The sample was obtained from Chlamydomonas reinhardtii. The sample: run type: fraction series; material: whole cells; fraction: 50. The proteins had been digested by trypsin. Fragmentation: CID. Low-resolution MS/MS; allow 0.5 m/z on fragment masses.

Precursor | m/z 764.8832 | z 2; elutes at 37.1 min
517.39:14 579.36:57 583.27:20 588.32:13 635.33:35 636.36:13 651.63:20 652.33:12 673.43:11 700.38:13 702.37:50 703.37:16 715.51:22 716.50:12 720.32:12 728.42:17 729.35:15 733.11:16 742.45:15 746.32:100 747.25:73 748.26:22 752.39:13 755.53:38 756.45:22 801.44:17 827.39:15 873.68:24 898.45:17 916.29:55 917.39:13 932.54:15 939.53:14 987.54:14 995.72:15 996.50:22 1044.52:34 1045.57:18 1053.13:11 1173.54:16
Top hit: LIEEGADVNALNDR
Assignment confidence: 99%
Alternatives: none close
Modifications: none | Backbone bonds with an ion: 8 of 13 | Source protein: Uncharacterized protein (CHLRE_16g674300v5, A8J3J0) | Protein positions: 192-205
Assigned peaks:
517.39 14 y_4+
579.36 57 unknown
583.27 20 unknown
588.32 13 y_5+
635.33 35 unknown
636.36 13 unknown
651.63 20 unknown
652.33 12 unknown
673.43 11 unknown
700.38 13 a_7+
702.37 50 y_6+
703.37 16 y_6+ isotope
715.51 22 unknown
716.50 12 unknown
720.32 12 unknown
728.42 17 b_7+
729.35 15 unknown
733.11 16 unknown
742.45 15 unknown
746.32 100 unknown
747.25 73 unknown
748.26 22 unknown
752.39 13 unknown
755.53 38 precursor-H2O++
756.45 22 unknown
801.44 17 y_7+
827.39 15 b_8+
873.68 24 unknown
898.45 17 y_8-H2O+
916.29 55 y_8+
917.39 13 y_8+ isotope
932.54 15 unknown
939.53 14 unknown
987.54 14 y_9+
995.72 15 unknown
996.50 22 unknown
1044.52 34 y_10+
1045.57 18 y_10+ isotope
1053.13 11 unknown
1173.54 16 y_11+